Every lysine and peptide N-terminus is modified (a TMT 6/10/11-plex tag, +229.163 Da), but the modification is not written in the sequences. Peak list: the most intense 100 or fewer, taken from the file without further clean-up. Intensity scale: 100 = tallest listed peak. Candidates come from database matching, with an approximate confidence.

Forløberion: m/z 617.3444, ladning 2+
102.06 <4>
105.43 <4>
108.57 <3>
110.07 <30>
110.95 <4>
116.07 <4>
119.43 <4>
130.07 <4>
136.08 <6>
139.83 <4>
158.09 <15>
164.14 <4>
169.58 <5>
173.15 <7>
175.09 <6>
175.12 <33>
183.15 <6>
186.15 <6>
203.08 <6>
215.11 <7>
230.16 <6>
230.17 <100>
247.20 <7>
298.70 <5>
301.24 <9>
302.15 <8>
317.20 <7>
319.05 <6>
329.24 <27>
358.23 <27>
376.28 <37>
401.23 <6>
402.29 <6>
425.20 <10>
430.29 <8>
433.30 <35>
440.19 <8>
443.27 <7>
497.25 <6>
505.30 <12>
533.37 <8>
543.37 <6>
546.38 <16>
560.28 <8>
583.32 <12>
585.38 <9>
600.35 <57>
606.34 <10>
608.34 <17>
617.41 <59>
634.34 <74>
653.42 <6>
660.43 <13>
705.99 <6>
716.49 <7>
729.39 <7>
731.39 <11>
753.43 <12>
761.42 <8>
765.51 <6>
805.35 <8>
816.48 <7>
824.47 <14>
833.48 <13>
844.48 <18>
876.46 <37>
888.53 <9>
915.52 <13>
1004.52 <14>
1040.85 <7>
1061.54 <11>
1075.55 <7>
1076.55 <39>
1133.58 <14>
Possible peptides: {"QFEPLASGR": 0.99}
Modified residues: only the fixed ones | Chemical formula: C52[13C]4H89N14[15N]O16 | Calculated mass: 1232.6716 Da | Error: +2.1 ppm | Matched intensity: 44% | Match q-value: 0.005 | From protein: Protein arginine N-methyltransferase (PRMT7, A0A8C0SAK1) | Position in protein: 266-274 | Stretches of unproven order: S7-G8
Assigned peaks:
* 175.12 = y1 +R
* 600.35 = y6
* 729.39 = y7 +E
* 876.46 = y8 +F
* 358.23 = b1 +Q
* 505.30 = b2 +F
* 634.34 = b3 +E
* 731.39 = b4 +P
* 844.48 = b5 +L
* 915.52 = b6 +A
* 158.09 = y1-NH3
* 215.11 = y2-NH3
* 302.15 = y3-NH3
* 583.32 = y6-NH3
* 606.34 = a3
* 816.48 = a5
* 608.34 = precursor-H2O 2+
* 102.06 = imm. E
* 230.17 = tag ion

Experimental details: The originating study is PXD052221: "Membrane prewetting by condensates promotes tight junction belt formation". In terms of species, the sample is from Canis lupus familiaris. Sample conditions: strain: MDCK-II. Protein digestion was performed with trypsin. The measurements were made on Orbitrap Fusion Lumos.